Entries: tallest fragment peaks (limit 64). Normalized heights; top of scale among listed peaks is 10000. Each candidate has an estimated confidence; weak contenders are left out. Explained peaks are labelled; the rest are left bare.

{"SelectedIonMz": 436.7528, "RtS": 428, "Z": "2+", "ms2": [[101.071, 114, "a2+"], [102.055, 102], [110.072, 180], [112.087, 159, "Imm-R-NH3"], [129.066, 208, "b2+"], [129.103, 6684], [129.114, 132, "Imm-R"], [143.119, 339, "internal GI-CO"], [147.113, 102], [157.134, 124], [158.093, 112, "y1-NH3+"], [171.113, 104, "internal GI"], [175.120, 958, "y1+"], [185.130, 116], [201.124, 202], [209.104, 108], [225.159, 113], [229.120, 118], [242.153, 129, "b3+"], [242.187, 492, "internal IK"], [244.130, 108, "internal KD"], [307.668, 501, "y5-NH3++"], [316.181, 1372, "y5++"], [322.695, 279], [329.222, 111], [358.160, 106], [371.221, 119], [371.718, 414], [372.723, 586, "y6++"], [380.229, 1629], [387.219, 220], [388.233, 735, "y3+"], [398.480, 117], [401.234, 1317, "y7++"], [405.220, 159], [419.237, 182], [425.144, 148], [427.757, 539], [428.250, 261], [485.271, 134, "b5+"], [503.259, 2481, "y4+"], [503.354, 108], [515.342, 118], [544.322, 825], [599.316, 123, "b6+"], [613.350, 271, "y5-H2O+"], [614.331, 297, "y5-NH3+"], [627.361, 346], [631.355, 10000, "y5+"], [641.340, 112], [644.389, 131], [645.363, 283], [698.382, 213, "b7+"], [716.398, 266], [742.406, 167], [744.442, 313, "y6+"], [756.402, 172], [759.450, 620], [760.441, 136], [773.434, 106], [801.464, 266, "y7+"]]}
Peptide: AGIKDNVR, 99%
Precursor error: +4.0 ppm | Bonds covered: 7 of 7 | Protein: Tryptophan--tRNA ligase (SAMN02745219_01995, A0A1M6HEV4) | Protein positions: 54-61 | Termini: one end was not made by the enzyme | Order taken from the database: none

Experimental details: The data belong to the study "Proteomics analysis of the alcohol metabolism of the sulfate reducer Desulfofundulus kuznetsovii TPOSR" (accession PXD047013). organism=Desulfofundulus sp. TPOSR. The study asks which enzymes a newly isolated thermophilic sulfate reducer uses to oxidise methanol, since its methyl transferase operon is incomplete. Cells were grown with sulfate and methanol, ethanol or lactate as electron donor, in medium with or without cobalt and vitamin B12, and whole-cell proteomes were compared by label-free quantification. The sample: strain: TPOSR (DSM 110707); genome: GCF_011393055.1; material: cells; time: mid-exponential phase. Proteins were subjected to digestion with trypsin. Note that the data were acquired on Orbitrap Exploris 480 with HCD fragmentation.